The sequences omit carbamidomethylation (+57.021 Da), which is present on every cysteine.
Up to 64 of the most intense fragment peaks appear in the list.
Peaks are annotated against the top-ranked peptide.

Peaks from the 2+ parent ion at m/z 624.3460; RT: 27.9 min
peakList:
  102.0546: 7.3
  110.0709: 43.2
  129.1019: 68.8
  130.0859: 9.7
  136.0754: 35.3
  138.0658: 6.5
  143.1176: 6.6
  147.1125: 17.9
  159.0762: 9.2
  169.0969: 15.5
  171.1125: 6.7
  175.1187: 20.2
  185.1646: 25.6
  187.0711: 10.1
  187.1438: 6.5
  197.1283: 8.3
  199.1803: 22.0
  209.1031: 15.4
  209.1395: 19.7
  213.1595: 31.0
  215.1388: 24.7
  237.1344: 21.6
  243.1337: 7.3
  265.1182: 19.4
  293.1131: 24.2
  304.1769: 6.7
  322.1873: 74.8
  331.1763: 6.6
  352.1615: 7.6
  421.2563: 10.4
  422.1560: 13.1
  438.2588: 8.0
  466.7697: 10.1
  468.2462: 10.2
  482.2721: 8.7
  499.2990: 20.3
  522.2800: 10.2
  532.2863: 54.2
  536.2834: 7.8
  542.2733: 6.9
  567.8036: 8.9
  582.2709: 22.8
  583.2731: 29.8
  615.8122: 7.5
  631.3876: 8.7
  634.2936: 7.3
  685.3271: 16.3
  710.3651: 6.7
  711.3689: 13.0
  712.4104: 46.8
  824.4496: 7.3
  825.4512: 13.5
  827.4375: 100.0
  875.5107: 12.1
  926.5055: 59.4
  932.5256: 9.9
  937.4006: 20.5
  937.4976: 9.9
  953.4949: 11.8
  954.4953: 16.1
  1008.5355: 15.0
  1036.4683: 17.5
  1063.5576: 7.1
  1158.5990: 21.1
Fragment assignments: y1+ = 175.1187, y4+ = 499.2990, y7+ = 712.4104, y8+ = 827.4375, y9+ = 926.5055, y10+ = 1063.5576, y10++ = 532.2863, y11++ = 567.8036, b3+ = 322.1873, b4+ = 421.2563, b5+ = 536.2834, y4-NH3+ = 482.2721, b3-H2O+ = 304.1769, int. HVD = 352.1615, Imm-H = 110.0709
Assignment: LAHVDGGVPNIR
P(correct): 0.99
PTMs: none; Molecular formula: C54H90N18O16; Calculated mass: 1246.6782 Da; Precursor error: -0.6 ppm; Cleavages seen: 7 of 11; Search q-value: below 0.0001; Species: Prevotella intermedia

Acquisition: Source organism: Prevotella intermedia ATCC 25611 = DSM 20706. Sample details: strain: ATCC 25611; medium: brain-heart infusion and tryptic soy broth with hemin, vitamin K and cysteine; time: 24 h growth. Digest: trypsin. Recorded on Orbitrap Fusion Lumos.